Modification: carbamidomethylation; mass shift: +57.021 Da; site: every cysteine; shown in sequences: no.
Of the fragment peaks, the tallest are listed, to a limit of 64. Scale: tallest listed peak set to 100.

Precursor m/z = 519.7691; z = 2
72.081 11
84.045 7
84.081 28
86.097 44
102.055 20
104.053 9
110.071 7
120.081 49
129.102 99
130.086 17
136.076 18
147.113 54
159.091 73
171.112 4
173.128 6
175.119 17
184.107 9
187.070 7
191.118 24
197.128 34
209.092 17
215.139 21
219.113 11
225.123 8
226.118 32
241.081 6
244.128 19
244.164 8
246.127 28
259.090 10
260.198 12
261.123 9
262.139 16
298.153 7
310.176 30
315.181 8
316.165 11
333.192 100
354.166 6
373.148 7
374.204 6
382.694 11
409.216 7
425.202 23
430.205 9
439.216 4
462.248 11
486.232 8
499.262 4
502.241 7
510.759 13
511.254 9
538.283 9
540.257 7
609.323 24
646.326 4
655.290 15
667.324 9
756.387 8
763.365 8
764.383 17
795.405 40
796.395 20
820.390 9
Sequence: DKWGLEYK
Chance of being right: 0.99
Mods: none; Calculated monoisotopic mass: 1037.5182 Da; Bond coverage: 6 of 7; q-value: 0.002; Observed mass: 1037.524 Da; Residues whose order the peaks leave open: G4-L5
Explained peaks:
  84.045 immonium E-18
  84.081 immonium K-17
  86.097 immonium L/I
  102.055 immonium E
  129.102 y1-18
  130.086 y1-17
  136.076 immonium Y
  147.113 y1
  159.091 immonium W
  226.118 b2-18
  244.128 b2
  310.176 y2
  430.205 b3
  439.216 y3
  462.248 y7^2
  486.232 internal-WGLE
  510.759 precursor-18^2
  511.254 precursor-17^2
  609.323 y5
  795.405 y6

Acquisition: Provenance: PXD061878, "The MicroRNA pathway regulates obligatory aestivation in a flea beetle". In terms of species, the sample is from Psylliodes chrysocephalus. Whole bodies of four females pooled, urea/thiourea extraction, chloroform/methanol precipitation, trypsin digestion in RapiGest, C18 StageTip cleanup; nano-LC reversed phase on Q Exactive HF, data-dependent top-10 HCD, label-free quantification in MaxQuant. Experimental condition: material: whole body, adult females (pool of 4). Cleaved with trypsin. These are HCD spectra.